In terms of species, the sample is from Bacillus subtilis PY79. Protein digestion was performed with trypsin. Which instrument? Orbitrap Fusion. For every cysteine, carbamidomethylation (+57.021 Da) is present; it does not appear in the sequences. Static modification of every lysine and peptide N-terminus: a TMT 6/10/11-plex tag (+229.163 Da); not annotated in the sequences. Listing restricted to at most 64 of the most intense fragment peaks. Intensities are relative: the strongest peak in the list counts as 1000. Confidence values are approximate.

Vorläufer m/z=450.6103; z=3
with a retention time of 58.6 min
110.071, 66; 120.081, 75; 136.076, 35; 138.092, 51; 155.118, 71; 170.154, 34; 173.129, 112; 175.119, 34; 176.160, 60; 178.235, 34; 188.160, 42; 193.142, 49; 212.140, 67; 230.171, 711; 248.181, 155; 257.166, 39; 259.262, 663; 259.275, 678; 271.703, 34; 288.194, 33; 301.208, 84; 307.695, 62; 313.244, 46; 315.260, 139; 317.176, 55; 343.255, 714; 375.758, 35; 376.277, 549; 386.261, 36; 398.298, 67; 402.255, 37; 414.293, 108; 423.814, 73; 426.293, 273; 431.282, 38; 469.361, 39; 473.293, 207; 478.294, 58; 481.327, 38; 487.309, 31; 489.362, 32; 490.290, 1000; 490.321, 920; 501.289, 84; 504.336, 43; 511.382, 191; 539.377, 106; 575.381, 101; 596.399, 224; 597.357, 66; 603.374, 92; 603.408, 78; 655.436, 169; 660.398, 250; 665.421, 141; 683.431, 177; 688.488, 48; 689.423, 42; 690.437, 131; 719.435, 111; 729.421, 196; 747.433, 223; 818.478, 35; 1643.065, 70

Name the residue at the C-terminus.
Lysine, symbol K.

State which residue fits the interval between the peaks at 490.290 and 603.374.
The two peaks differ by 113.084; this matches leucine or isoleucine (L/I), residue mass 113.084.

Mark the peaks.
230.171 tag ion
315.260 a1
343.255 b1
376.277 y1
426.293 b2-64
473.293 y2-17
490.290 b2
490.321 y2
539.377 b3-64
575.381 a3
596.399 b4-64
603.374 b3
603.408 y3
660.398 b4
683.431 b5-64
690.437 y4
719.435 a5
729.421 b5-18
747.433 b5

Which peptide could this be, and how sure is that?
LM(ox)IGSINK (99%)

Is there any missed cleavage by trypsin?
Missed cleavages: none.

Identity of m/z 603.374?
m/z 603.374 is due to b3, that is, the first 3 residues (LMI), charge 1+.

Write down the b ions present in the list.
b1, b2, b3, b4 and b5.

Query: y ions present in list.
y1, y2, y3 and y4.